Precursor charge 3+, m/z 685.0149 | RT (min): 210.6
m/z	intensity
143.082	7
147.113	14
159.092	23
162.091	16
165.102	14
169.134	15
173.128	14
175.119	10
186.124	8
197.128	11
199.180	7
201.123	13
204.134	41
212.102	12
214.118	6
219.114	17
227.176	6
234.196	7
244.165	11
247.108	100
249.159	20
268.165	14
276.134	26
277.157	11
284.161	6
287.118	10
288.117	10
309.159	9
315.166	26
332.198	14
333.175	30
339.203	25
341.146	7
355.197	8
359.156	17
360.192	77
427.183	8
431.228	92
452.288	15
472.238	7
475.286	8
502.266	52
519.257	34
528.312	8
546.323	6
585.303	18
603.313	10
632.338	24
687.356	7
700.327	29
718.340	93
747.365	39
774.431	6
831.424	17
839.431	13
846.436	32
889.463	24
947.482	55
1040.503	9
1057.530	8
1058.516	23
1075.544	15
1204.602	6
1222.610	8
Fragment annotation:
147.113 y1 +K
204.134 y2 +G
333.175 y3 +E
519.257 y4 +W
632.338 y5 +L
747.365 y6 +D
846.436 y7 +V
947.482 y8 +T
1075.544 y9 +Q
1222.610 y10 +F
247.108 b2 +(+26)-YG
360.192 b3 +I
431.228 b4 +A
502.266 b5 +A
603.313 b6 +T
718.340 b7 +D
831.424 b8 +I
186.124 y2-H2O
315.166 y3-H2O
1057.530 y9-H2O
1058.516 y9-NH3
1204.602 y10-H2O
585.303 b6-H2O
700.327 b7-H2O
162.091 a1
219.114 a2
332.198 a3
143.082 int(AA)
173.128 int(TV-CO)
201.123 int(TV)
276.134 int(FQ)
288.117 int(ATD)
359.156 int(AATD)
159.092 Imm-W
Top candidate: (+26)-YGIAATDIFQTVDLWEGK
Est. probability: 90%
Modified residues: an acetaldehyde adduct on the N-terminus | Theoretical neutral mass: 2052.0204 Da | Error: +1.2 ppm | Intensity explained: 76% | Cleavages seen: 16 of 17 | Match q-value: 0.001 | Neutral mass: 2052.023 Da

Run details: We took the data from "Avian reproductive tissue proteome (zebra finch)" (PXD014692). Sample source (organism): Taeniopygia guttata. Sample conditions: run type: fraction series; extract: RIPA buffer protein extract, SDS-PAGE in-gel tryptic digest. Digested with trypsin. Note that the data were acquired on Q Exactive with HCD fragmentation.